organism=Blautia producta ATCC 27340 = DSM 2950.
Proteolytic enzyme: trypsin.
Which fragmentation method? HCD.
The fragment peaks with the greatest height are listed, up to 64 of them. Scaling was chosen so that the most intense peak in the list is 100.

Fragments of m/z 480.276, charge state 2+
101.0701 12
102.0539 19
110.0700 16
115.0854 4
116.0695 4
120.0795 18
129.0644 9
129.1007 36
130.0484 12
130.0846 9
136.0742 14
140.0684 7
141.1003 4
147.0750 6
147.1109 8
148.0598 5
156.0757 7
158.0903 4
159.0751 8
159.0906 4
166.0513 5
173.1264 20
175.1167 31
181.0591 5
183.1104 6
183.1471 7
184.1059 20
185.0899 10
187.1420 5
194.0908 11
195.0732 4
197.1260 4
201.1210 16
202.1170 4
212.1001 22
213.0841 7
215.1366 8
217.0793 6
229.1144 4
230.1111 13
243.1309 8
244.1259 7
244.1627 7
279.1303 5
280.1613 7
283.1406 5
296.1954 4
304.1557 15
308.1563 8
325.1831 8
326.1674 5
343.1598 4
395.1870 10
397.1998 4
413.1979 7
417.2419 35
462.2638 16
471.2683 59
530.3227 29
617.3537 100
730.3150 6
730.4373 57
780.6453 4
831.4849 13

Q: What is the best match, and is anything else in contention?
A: QTISLIER
Assignment confidence: 0.90

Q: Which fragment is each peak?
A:
* 617.3537 = y5
* 471.2683 = precursor-H2O^2
* 730.4373 = y6
* 417.2419 = y3
* 175.1167 = y1
* 530.3227 = y4
* 212.1001 = b2-H2O
* 173.1264 = internal IS-CO
* 102.0539 = E immonium
* 201.1210 = internal IS
* 304.1557 = y2
* 230.1111 = b2
* 831.4849 = y7
* 101.0701 = a1
* 215.1366 = internal TI
* 325.1831 = b3-H2O
* 243.1309 = internal IE
* 213.0841 = b2-NH3
* 413.1979 = b4-NH3
* 183.1104 = internal IS-H2O
* 326.1674 = b3-NH3
* 187.1420 = internal TI-CO
* 158.0903 = y1-NH3
* 197.1260 = internal TI-H2O
* 202.1170 = a2

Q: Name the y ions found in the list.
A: y1, y2, y3, y4, y5, y6 and y7.